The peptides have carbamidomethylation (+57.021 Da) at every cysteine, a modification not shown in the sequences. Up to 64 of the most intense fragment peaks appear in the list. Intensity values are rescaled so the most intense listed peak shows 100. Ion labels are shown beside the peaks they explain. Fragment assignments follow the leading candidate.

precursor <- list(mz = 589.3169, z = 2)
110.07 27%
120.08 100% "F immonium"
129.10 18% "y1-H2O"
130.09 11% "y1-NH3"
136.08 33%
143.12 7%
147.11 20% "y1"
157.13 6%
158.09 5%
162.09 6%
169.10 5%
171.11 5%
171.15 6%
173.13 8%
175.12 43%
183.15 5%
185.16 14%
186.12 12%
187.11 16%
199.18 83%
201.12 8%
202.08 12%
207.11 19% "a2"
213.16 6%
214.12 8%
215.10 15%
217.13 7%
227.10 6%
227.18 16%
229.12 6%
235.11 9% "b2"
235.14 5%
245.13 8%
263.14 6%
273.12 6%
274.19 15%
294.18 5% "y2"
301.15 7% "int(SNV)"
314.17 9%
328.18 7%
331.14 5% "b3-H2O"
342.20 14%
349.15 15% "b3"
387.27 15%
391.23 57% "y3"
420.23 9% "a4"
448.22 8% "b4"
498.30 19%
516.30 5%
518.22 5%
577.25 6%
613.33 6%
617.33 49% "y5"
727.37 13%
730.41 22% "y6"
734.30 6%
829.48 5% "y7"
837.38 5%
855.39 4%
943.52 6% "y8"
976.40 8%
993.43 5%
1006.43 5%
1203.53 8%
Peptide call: FSNVIPEPFK [0.99]
PTMs: none
Molecular formula: C57H84N12O15
Calculated monoisotopic mass: 1176.6179 Da
Precursor mass error: +1.1 ppm
Matched intensity: 40%
Bond coverage: 7 of 9
Neutral mass: 1176.619 Da
Order not shown by the fragments: F1-S2, P6-E7

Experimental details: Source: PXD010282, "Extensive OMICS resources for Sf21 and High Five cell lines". Organisms in this study: Spodoptera frugiperda and Trichoplusia ni. Recorded for this sample: strain: Sf21; material: cells; extract: tryptic peptides, high pH reversed-phase prefractionated; method: MaxQuant Andromeda peak list, HCD FTMS. Digestion of the proteins employed trypsin. Where isotope peaks gave a fragment's charge, it was converted to its singly charged m/z.